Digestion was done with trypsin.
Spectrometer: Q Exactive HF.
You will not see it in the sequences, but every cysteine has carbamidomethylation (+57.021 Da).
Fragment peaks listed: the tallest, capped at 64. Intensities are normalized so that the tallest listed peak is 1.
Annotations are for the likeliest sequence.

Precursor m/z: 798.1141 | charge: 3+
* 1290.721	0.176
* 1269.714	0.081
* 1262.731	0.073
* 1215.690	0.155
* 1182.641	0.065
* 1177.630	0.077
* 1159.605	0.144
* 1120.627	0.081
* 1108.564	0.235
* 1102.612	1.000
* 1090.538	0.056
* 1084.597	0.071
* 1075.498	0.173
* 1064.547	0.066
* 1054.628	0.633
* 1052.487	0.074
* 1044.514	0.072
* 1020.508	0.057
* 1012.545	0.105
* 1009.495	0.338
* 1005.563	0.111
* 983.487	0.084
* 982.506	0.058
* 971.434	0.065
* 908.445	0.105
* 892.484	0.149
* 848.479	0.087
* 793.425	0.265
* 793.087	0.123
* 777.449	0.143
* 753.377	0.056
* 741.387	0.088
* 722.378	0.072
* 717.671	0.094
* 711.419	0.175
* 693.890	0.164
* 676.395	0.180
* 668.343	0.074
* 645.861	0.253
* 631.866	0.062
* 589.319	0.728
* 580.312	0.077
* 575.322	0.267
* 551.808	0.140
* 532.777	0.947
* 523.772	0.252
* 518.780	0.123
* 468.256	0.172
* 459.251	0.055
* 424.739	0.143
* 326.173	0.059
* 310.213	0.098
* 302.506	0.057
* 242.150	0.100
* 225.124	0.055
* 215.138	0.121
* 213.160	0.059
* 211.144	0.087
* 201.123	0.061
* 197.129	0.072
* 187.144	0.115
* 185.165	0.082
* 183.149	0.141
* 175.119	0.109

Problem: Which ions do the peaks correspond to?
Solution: [(676.395, "y6"), (777.449, "y7 +T"), (892.484, "y8 +D"), (1005.563, "y9 +L"), (1102.612, "y10 +P"), (551.808, "y10²⁺"), (1215.690, "y11 +L"), (711.419, "b6"), (848.479, "b7 +H"), (424.739, "b7²⁺"), (468.256, "b8²⁺ +S"), (1064.547, "b9 +E"), (532.777, "b9²⁺"), (1177.630, "b10 +I"), (589.319, "b10²⁺"), (1290.721, "b11 +L"), (645.861, "b11²⁺"), (1084.597, "y10-H2O"), (459.251, "b8-H2O²⁺"), (523.772, "b9-H2O²⁺"), (580.312, "b10-H2O²⁺"), (183.149, "internal LP-CO"), (187.144, "internal TL-CO"), (197.129, "internal TL-H2O"), (211.144, "internal LP"), (215.138, "internal TL"), (326.173, "internal PLD")]

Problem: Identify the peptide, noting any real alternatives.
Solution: VRELNVHSEILPLDTPAFTLK 0.99
Likely co-fragmented peptide: QRLDVELGTFKVTDAYEAAIR, 3+, precursor 799.09. Ions: y1 175.119, y6 722.378, b6 741.387, y8 908.445, y9 1009.495, b9 1012.545, y10 1108.564, b10 1159.605